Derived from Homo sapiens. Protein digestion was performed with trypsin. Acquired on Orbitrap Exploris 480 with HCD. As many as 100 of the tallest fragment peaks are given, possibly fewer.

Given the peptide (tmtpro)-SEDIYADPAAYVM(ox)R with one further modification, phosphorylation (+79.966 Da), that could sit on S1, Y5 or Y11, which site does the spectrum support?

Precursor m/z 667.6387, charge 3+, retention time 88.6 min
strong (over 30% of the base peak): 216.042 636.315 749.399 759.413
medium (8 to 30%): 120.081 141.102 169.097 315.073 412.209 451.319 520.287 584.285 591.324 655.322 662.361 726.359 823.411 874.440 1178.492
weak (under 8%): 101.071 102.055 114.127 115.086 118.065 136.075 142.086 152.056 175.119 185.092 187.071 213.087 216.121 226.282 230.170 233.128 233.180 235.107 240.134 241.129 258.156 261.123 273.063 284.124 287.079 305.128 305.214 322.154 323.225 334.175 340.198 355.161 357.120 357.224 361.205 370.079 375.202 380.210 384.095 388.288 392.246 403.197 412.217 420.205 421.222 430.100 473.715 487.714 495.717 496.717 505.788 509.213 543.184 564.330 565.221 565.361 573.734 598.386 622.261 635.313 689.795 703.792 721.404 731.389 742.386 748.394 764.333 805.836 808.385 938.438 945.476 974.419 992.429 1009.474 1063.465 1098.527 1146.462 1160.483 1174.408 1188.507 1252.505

Modification site Y5, peptide (tmtpro)-SEDIY(ph)ADPAAYVM(ox)R. Y5, not S1, is consistent with b1 at 392.246, b3 at 636.315 and b4 at 749.399. The fragment evidence, y7(2+) at 412.209, y7 at 823.411 and b7 at 1178.492, agrees with Y5 but not with Y11.

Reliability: 99%
Marked peaks: 102.06 immonium E; 136.08 immonium Y; 175.12 y1; 216.04 immonium Y(ph); 240.13 int. PAA; 258.16 y2-64; 284.12 int. ADP; 305.13 y2-17; 305.21 cleaved tag; 322.15 y2; 334.18 int. AYV; 355.16 int. ADPA; 357.22 y3-64; 380.21 y7-64(2+); 392.25 b1; 403.20 int. PAAY; 412.21 y7(2+); 421.22 y3; 430.10 int. Y(ph)AD; 520.29 y4-64; 543.18 int. DIY(ph)A; 584.29 y4; 591.32 y5-64; 636.32 b3; 655.32 y5; 662.36 y6-64; 721.40 a4; 726.36 y6; 731.39 b4-18; 749.40 b4; 759.41 y7-64; 823.41 y7; 874.44 y8-64; 938.44 y8; 945.48 y9-64; 974.42 b5-18; 992.43 b5; 1009.47 y9; 1063.47 b6; 1160.48 b7-18; 1178.49 b7; 1188.51 y10-64; 1252.51 y10